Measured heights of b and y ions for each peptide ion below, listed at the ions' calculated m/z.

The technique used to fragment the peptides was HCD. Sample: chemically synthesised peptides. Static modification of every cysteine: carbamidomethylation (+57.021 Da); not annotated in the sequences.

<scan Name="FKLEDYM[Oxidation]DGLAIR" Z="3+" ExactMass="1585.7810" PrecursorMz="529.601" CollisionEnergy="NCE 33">
<peak_list>
  <pt x="175.1190" int="25" ion="y1"/>
  <pt x="276.1707" int="19" ion="b2"/>
  <pt x="288.2030" int="19" ion="y2"/>
  <pt x="359.2401" int="81" ion="y3"/>
  <pt x="389.2547" int="6" ion="b3"/>
  <pt x="396.2076" int="1" ion="y7(2+)"/>
  <pt x="398.6974" int="4" ion="b6(2+)"/>
  <pt x="472.3242" int="35" ion="y4"/>
  <pt x="477.7393" int="5" ion="y8(2+)"/>
  <pt x="518.2973" int="9" ion="b4"/>
  <pt x="529.3456" int="84" ion="y5"/>
  <pt x="633.3243" int="20" ion="b5"/>
  <pt x="644.3726" int="100" ion="y6"/>
  <pt x="720.3636" int="2" ion="y12(2+)"/>
  <pt x="791.4080" int="12" ion="y7"/>
  <pt x="796.3876" int="31" ion="b6"/>
  <pt x="943.4230" int="2" ion="b7"/>
  <pt x="1069.4983" int="2" ion="y9"/>
  <pt x="1115.4714" int="4" ion="b9"/>
</peak_list>
</scan>

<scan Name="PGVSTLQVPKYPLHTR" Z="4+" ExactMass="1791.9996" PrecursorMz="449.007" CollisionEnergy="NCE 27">
<peak_list>
  <pt x="155.0815" int="14" ion="b2"/>
  <pt x="175.1190" int="4" ion="y1"/>
  <pt x="207.1164" int="7" ion="y3(2+)"/>
  <pt x="254.1499" int="9" ion="b3"/>
  <pt x="276.1666" int="9" ion="y2"/>
  <pt x="312.1848" int="5" ion="y5(2+)"/>
  <pt x="337.8627" int="32" ion="y8(3+)"/>
  <pt x="341.1819" int="4" ion="b4"/>
  <pt x="370.8855" int="2" ion="y9(3+)"/>
  <pt x="393.7165" int="5" ion="y6(2+)"/>
  <pt x="413.2256" int="20" ion="y3"/>
  <pt x="442.2296" int="19" ion="b5"/>
  <pt x="451.2664" int="4" ion="y11(3+)"/>
  <pt x="457.7640" int="10" ion="y7(2+)"/>
  <pt x="484.9489" int="2" ion="y12(3+)"/>
  <pt x="506.2903" int="100" ion="y8(2+)"/>
  <pt x="506.6207" int="1" ion="b14(3+)"/>
  <pt x="513.9596" int="7" ion="y13(3+)"/>
  <pt x="526.3096" int="4" ion="y4"/>
  <pt x="546.9824" int="2" ion="y14(3+)"/>
  <pt x="555.3137" int="15" ion="b6"/>
  <pt x="555.8246" int="23" ion="y9(2+)"/>
  <pt x="565.9896" int="2" ion="y15(3+)"/>
  <pt x="585.8295" int="15" ion="b11(2+)"/>
  <pt x="619.8538" int="14" ion="y10(2+)"/>
  <pt x="623.3624" int="41" ion="y5"/>
  <pt x="634.3559" int="2" ion="b12(2+)"/>
  <pt x="676.3959" int="10" ion="y11(2+)"/>
  <pt x="683.3723" int="26" ion="b7"/>
  <pt x="726.9197" int="9" ion="y12(2+)"/>
  <pt x="770.4357" int="35" ion="y13(2+)"/>
  <pt x="782.4407" int="5" ion="b8"/>
  <pt x="786.4257" int="28" ion="y6"/>
  <pt x="914.5207" int="4" ion="y7"/>
  <pt x="1011.5734" int="15" ion="y8"/>
</peak_list>
</scan>

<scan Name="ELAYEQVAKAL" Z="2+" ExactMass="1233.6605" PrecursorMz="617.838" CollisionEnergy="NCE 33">
<peak_list>
  <pt x="132.1019" int="29" ion="y1"/>
  <pt x="203.1390" int="34" ion="y2"/>
  <pt x="243.1339" int="100" ion="b2"/>
  <pt x="314.1711" int="42" ion="b3"/>
  <pt x="331.2340" int="83" ion="y3"/>
  <pt x="402.2711" int="71" ion="y4"/>
  <pt x="461.2556" int="4" ion="y8(2+)"/>
  <pt x="477.2344" int="9" ion="b4"/>
  <pt x="501.3395" int="33" ion="y5"/>
  <pt x="606.2770" int="5" ion="b5"/>
  <pt x="629.3981" int="37" ion="y6"/>
  <pt x="734.3356" int="6" ion="b6"/>
  <pt x="758.4407" int="59" ion="y7"/>
  <pt x="833.4039" int="13" ion="b7"/>
  <pt x="904.4411" int="7" ion="b8"/>
  <pt x="921.5040" int="48" ion="y8"/>
  <pt x="992.5411" int="65" ion="y9"/>
  <pt x="1103.5731" int="5" ion="b10"/>
</peak_list>
</scan>

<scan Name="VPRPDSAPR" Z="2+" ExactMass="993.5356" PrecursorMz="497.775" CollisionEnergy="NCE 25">
<peak_list>
  <pt x="175.1190" int="8" ion="y1"/>
  <pt x="272.1717" int="6" ion="y2"/>
  <pt x="353.2296" int="10" ion="b3"/>
  <pt x="399.7145" int="9" ion="y7(2+)"/>
  <pt x="430.2408" int="100" ion="y4"/>
  <pt x="448.2408" int="5" ion="y8(2+)"/>
  <pt x="565.3093" int="98" ion="b5"/>
  <pt x="642.3206" int="20" ion="y6"/>
  <pt x="652.3413" int="3" ion="b6"/>
  <pt x="723.3784" int="18" ion="b7"/>
  <pt x="820.4312" int="7" ion="b8"/>
</peak_list>
</scan>

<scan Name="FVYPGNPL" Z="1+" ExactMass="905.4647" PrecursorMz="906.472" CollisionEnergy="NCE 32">
<peak_list>
  <pt x="229.1547" int="66" ion="y2"/>
  <pt x="247.1441" int="19" ion="b2"/>
  <pt x="343.1976" int="15" ion="y3"/>
  <pt x="410.2074" int="8" ion="b3"/>
  <pt x="497.2718" int="100" ion="y5"/>
  <pt x="660.3351" int="31" ion="y6"/>
  <pt x="678.3246" int="5" ion="b6"/>
</peak_list>
</scan>

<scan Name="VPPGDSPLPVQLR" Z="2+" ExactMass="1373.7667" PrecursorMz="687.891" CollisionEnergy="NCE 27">
<peak_list>
  <pt x="197.1284" int="15" ion="b2"/>
  <pt x="466.2296" int="1" ion="b5"/>
  <pt x="553.2617" int="2" ion="b6"/>
  <pt x="589.8300" int="13" ion="y11(2+)"/>
  <pt x="612.3828" int="3" ion="y5"/>
  <pt x="638.3564" int="100" ion="y12(2+)"/>
  <pt x="822.5196" int="5" ion="y7"/>
  <pt x="909.5516" int="5" ion="y8"/>
  <pt x="1081.6000" int="2" ion="y10"/>
  <pt x="1178.6528" int="31" ion="y11"/>
</peak_list>
</scan>

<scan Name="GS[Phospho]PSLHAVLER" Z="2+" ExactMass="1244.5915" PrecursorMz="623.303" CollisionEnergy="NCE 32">
<peak_list>
  <pt x="175.1190" int="38" ion="y1"/>
  <pt x="304.1616" int="8" ion="y2"/>
  <pt x="362.7086" int="22" ion="y6(2+)"/>
  <pt x="417.2456" int="15" ion="y3"/>
  <pt x="419.2507" int="7" ion="y7(2+)"/>
  <pt x="462.7667" int="6" ion="y8(2+)"/>
  <pt x="511.2931" int="66" ion="y9(2+)"/>
  <pt x="516.3140" int="27" ion="y4"/>
  <pt x="587.3511" int="72" ion="y5"/>
  <pt x="724.4100" int="100" ion="y6"/>
  <pt x="837.4941" int="28" ion="y7"/>
  <pt x="924.5261" int="48" ion="y8"/>
</peak_list>
</scan>

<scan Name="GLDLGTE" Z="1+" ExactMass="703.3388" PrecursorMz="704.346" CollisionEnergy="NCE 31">
<peak_list>
  <pt x="148.0604" int="9" ion="y1"/>
  <pt x="171.1128" int="19" ion="b2"/>
  <pt x="249.1081" int="13" ion="y2"/>
  <pt x="286.1397" int="100" ion="b3"/>
  <pt x="306.1296" int="5" ion="y3"/>
  <pt x="399.2238" int="4" ion="b4"/>
  <pt x="419.2137" int="3" ion="y4"/>
  <pt x="456.2453" int="5" ion="b5"/>
  <pt x="557.2930" int="5" ion="b6"/>
</peak_list>
</scan>

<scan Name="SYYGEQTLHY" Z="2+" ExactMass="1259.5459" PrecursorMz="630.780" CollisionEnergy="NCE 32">
<peak_list>
  <pt x="182.0812" int="40" ion="y1"/>
  <pt x="251.1026" int="52" ion="b2"/>
  <pt x="319.1401" int="100" ion="y2"/>
  <pt x="432.2242" int="20" ion="y3"/>
  <pt x="505.7325" int="7" ion="y8(2+)"/>
  <pt x="533.2719" int="17" ion="y4"/>
  <pt x="661.3304" int="16" ion="y5"/>
  <pt x="790.3730" int="12" ion="y6"/>
  <pt x="847.3945" int="95" ion="y7"/>
  <pt x="1010.4578" int="83" ion="y8"/>
</peak_list>
</scan>

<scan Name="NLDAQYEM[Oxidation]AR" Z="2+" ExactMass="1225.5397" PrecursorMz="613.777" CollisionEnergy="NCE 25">
<peak_list>
  <pt x="175.1190" int="4" ion="y1"/>
  <pt x="228.1343" int="82" ion="b2"/>
  <pt x="246.1561" int="5" ion="y2"/>
  <pt x="343.1612" int="30" ion="b3"/>
  <pt x="393.1915" int="10" ion="y3"/>
  <pt x="407.1816" int="3" ion="y6(2+)"/>
  <pt x="414.1983" int="17" ion="b4"/>
  <pt x="442.7002" int="3" ion="y7(2+)"/>
  <pt x="500.2137" int="3" ion="y8(2+)"/>
  <pt x="522.2341" int="27" ion="y4"/>
  <pt x="542.2569" int="8" ion="b5"/>
  <pt x="556.7557" int="9" ion="y9(2+)"/>
  <pt x="685.2974" int="56" ion="y5"/>
  <pt x="705.3203" int="4" ion="b6"/>
  <pt x="813.3560" int="35" ion="y6"/>
  <pt x="884.3931" int="41" ion="y7"/>
  <pt x="981.3982" int="3" ion="b8"/>
  <pt x="999.4200" int="100" ion="y8"/>
</peak_list>
</scan>